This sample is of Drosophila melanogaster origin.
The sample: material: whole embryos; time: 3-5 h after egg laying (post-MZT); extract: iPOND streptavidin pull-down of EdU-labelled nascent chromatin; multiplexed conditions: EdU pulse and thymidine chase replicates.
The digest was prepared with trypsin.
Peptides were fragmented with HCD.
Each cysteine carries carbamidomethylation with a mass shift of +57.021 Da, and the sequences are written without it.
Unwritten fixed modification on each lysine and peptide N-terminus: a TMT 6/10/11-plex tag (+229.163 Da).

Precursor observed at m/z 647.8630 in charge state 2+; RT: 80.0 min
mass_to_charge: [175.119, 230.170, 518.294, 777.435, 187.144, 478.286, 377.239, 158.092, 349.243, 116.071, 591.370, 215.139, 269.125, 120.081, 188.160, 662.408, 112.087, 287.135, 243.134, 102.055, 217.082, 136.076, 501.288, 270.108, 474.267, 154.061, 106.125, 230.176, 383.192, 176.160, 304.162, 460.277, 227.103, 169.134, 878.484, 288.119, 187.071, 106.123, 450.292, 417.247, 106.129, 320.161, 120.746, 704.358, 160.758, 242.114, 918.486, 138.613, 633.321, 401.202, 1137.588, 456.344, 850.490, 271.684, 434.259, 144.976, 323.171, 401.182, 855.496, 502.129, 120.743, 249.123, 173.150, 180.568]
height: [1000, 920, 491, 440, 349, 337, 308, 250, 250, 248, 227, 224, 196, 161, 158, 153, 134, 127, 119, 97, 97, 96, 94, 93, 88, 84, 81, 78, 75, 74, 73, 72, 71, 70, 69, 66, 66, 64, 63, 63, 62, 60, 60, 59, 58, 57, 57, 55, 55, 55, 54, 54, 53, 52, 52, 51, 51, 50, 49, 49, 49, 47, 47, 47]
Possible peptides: {"FTIADTLER": "99%"}
Mods: only the fixed ones; Explained intensity: 72%; Bonds covered: 8 of 8
Annotated peaks: imm E 102.055, imm R-NH3 112.087, imm F 120.081, y1-NH3 158.092, y1 175.119, int AD 187.071, int TI-CO 187.144, int TI 215.139, int DT 217.082, whole tag 230.170, int LE 243.134, int ADT-H2O 270.108, y2-NH3 287.135, int ADT 288.119, y2 304.162, a1 349.243, b1 377.239, int TIAD 401.202, y3 417.247, a2 450.292, b2-H2O 460.277, b2 478.286, y4 518.294, b3 591.370, y5 633.321, b4 662.408, y6 704.358, b5 777.435, a6 850.490, b6 878.484, y8 918.486